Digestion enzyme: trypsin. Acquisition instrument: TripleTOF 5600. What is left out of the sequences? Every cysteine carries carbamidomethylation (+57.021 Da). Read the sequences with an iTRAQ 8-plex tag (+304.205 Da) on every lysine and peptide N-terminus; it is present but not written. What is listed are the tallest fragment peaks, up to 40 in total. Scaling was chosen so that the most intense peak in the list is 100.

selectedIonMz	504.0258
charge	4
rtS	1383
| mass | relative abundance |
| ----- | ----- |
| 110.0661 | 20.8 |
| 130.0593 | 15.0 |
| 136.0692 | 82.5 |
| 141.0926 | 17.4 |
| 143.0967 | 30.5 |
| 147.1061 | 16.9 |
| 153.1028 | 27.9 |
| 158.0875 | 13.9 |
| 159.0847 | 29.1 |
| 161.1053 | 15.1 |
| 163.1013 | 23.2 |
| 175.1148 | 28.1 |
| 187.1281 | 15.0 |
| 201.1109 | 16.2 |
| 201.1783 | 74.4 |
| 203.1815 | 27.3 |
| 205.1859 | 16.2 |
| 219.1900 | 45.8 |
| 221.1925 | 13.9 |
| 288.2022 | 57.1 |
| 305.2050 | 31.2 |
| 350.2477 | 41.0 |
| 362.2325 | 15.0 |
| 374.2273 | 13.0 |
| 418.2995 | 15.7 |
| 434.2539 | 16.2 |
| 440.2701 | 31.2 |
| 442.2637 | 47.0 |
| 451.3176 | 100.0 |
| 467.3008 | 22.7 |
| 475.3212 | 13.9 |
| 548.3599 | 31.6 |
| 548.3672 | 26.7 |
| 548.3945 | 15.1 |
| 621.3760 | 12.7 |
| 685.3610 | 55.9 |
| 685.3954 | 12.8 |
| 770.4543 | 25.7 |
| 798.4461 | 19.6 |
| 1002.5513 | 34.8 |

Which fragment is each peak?
451.3176 is y1, 548.3672 is y2, 442.2637 is b1, 685.3610 is b3, 798.4461 is b4, 1002.5513 is b6, 770.4543 is a4

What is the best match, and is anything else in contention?
HWGIFGYDGQPK, confident

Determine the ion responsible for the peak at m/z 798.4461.
Ion: b4. m/z: 798.4461. Corresponds to the first 4 residues (HWGI), charge 1+.

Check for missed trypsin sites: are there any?
There are none.